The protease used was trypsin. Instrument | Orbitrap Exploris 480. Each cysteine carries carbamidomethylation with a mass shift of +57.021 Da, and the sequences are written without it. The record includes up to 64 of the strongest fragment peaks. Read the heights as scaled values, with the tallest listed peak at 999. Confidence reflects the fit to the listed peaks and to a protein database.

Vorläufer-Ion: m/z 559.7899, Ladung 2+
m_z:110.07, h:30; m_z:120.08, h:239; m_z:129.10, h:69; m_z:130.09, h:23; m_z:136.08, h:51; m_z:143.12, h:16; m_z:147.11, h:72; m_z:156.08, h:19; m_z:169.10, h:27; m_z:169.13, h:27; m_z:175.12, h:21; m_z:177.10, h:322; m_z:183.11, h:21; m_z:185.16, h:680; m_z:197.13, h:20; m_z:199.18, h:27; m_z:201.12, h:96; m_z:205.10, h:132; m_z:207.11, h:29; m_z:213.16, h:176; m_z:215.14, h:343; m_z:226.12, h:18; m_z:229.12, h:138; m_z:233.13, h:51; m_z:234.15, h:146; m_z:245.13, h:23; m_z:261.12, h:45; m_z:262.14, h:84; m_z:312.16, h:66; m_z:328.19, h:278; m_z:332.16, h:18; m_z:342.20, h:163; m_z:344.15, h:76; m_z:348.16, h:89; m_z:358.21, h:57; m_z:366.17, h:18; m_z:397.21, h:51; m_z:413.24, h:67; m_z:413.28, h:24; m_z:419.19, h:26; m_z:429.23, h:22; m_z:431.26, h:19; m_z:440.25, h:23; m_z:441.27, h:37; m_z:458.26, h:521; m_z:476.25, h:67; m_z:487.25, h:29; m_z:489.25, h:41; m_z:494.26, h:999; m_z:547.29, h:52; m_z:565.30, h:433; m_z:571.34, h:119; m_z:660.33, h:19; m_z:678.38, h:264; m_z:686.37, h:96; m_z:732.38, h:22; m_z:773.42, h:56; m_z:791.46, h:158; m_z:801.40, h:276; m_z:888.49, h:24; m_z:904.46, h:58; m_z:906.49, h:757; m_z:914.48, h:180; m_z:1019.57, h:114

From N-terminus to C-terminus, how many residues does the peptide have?
The peptide is 10 residues long.

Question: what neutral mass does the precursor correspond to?
The m/z less the proton mass (1.00728), all multiplied by 2, is 1117.565 Da.

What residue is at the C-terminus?
Lysine [K].

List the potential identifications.
GFLDDIPVDK, probability 99%

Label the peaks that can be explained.
458.26 = y4 | 177.10 = a2 | 801.40 = y7 | 120.08 = imm. F | 914.48 = y8 | 205.10 = b2 | 571.34 = y5 | 686.37 = y6 | 262.14 = y2 | 344.15 = int(LDD) | 147.11 = y1 | 129.10 = y1-H2O | 312.16 = int(PVD) | 440.25 = y4-H2O | 130.09 = y1-NH3
Looks chimeric with: VIDLLAPYSK (2+), giving 213.16 = b2 | 234.15 = y2 | 328.19 = b3 | 397.21 = y3 | 441.27 = b4 | 494.26 = y4 | 565.30 = y5 | 678.38 = y6 | 791.46 = y7 | 906.49 = y8 | 1019.57 = y9